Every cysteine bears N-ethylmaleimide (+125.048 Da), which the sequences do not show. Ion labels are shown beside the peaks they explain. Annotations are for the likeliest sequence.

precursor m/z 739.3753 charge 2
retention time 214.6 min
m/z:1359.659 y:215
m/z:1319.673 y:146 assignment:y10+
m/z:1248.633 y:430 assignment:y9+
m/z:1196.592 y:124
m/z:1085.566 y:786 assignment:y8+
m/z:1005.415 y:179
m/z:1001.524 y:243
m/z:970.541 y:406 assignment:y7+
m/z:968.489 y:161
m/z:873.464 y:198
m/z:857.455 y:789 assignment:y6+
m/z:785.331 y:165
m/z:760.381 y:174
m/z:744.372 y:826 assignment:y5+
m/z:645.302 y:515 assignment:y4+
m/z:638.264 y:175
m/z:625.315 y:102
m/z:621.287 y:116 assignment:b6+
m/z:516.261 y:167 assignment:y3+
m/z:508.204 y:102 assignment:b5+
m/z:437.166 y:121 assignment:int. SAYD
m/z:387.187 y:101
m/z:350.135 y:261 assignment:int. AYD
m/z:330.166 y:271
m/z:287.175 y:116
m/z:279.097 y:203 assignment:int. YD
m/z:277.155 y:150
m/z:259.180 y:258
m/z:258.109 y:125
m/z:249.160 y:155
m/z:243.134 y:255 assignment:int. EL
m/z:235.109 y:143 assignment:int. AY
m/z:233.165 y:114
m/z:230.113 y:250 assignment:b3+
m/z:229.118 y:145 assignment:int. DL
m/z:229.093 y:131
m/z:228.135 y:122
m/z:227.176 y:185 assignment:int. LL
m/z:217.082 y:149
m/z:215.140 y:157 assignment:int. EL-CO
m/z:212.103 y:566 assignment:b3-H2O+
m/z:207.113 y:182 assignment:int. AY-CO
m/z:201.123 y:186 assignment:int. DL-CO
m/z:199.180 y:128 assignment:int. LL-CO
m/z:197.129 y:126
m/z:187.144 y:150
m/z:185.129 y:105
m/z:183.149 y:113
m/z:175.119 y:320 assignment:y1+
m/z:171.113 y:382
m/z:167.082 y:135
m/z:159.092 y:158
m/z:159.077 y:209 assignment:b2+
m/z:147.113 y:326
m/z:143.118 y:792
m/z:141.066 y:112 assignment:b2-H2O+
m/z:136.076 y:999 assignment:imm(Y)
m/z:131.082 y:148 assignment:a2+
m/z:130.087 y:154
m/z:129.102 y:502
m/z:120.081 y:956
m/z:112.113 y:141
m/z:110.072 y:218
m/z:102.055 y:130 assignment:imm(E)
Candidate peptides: {"ASAYDLLVELCR": "90%"}
Mods: only the fixed ones; Molecular formula: C65H104N16O21S; Calculated mass: 1476.7283 Da; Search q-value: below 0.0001; Protein's organism: Drosophila melanogaster

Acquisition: Species: Drosophila melanogaster. The sample: strain: S2R+; material: cells; genotype: control knockdown (lacZ dsRNA). Digest: trypsin. Fragmentation by HCD; spectra measured on Q Exactive Plus.